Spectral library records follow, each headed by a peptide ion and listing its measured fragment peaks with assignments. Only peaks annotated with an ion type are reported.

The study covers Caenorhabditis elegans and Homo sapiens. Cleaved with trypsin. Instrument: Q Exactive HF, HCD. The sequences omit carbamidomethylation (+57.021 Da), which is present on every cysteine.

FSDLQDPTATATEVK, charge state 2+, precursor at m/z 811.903
120.081	85	Imm-F
129.103	33	y1-H2O
130.086	16	y1-NH3
147.113	32	y1
173.093	6	TA internal
201.123	30	DL-CO internal
207.112	16	a2
216.099	7	QD-CO internal
217.099	10	b2-H2O
229.120	14	DL internal
235.107	18	b2
242.152	12	LQ internal
244.092	16	QD internal
246.181	17	y2
298.141	7	SDL-H2O internal
316.151	11	SDL internal
332.124	47	b3-H2O
350.134	100	b3
357.178	14	DLQ internal
435.226	21	a4
463.221	14	b4
476.271	16	y4
547.311	16	y5
591.281	6	b5
648.355	15	y6
706.309	6	b6
719.397	8	y7
820.446	8	y8
899.480	8	y9-H2O
917.494	91	y9
1014.495	7	y10-H2O
1032.521	42	y10
1142.553	6	y11-H2O
1143.554	18	y11-NH3
1160.595	16	y11
Certainty: 99%

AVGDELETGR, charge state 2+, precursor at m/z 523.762
74.061	8	Imm-T
84.045	10	Imm-E-H2O
86.097	100	Imm-L/I
102.055	18	Imm-E
112.087	5	Imm-R-NH3
143.118	55	a2
158.093	5	y1-NH3
171.113	19	b2
175.119	19	y1
333.187	7	y3
462.231	8	y4
575.320	6	y5
704.360	8	y6
819.383	5	y7
876.408	25	y8
Certainty: 99%

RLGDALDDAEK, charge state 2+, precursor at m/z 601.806
84.045	10	Imm-E-H2O
84.081	47	Imm-K-NH3
86.097	49	Imm-L/I
88.040	7	Imm-D
102.055	27	Imm-E
129.102	100	y1-H2O
130.087	38	y1-NH3
147.113	66	y1
244.093	12	GDA internal
258.145	28	y2-H2O
276.156	14	y2
286.141	11	LGD internal
347.192	19	y3
442.243	23	b4
462.220	12	y4
513.280	11	b5
592.802	7	precursor-H2O^2
593.291	8	precursor-NH3^2
626.363	10	b6
741.391	23	b7
856.417	54	b8
927.455	22	b9
1028.503	14	a10
1056.498	20	b10
Certainty: 99%

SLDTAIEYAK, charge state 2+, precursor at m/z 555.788
84.045	12	Imm-E-H2O
84.081	18	Imm-K-NH3
86.097	98	Imm-L/I
88.040	6	Imm-D
102.056	12	Imm-E
129.102	28	y1-H2O
130.086	18	y1-NH3
136.076	24	Imm-Y
147.113	35	y1
173.129	100	a2
183.113	7	b2-H2O
201.124	32	b2
218.150	9	y2
381.216	8	y3
694.386	7	y6
Certainty: 99%

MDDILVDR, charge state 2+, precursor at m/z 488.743
72.081	42	Imm-V
86.097	100	Imm-L/I
88.040	7	Imm-D
104.053	65	Imm-M
112.087	6	Imm-R-NH3
158.093	7	y1-NH3
175.119	63	y1
201.124	22	DI-CO internal
219.080	12	a2
229.119	7	DI internal
247.075	13	b2
273.119	7	y2-NH3
290.147	5	y2
344.146	6	DDI internal
362.102	25	b3
389.215	14	y3
502.299	33	y4
615.383	16	y5
730.412	21	y6
845.437	18	y7
Certainty: 99%